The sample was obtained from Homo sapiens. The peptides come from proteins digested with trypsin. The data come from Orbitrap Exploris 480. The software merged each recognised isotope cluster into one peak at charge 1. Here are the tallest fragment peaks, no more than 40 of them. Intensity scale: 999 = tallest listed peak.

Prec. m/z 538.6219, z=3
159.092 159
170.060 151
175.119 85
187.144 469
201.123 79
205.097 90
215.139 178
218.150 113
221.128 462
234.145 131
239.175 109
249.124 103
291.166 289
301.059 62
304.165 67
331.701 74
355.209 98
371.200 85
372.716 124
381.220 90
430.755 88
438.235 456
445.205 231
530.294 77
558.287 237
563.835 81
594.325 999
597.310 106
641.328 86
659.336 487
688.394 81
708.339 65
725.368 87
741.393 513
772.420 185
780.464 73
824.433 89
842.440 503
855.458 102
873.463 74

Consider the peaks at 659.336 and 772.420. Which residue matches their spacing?
The residue mass of leucine or isoleucine (L/I) is 113.084, which matches the gap of 113.084.

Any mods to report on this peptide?
None to report.

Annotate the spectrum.
187.144 is a2, 205.097 is internal FG, 215.139 is b2, 221.128 is internal TF-CO, 234.145 is y2, 249.124 is internal TF, 291.166 is y3, 304.165 is internal FGV, 371.200 is y7++, 438.235 is y4, 594.325 is y6, 641.328 is b7-H2O, 659.336 is b7, 725.368 is b15-H2O++, 741.393 is y7, 772.420 is b8, 824.433 is y8-H2O, 842.440 is y8, 855.458 is b9-H2O, 873.463 is b9

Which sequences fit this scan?
1. TLKSGDGITFGVFGSK [0.99]

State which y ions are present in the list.
y2, y3, y4, y6, y7 and y8.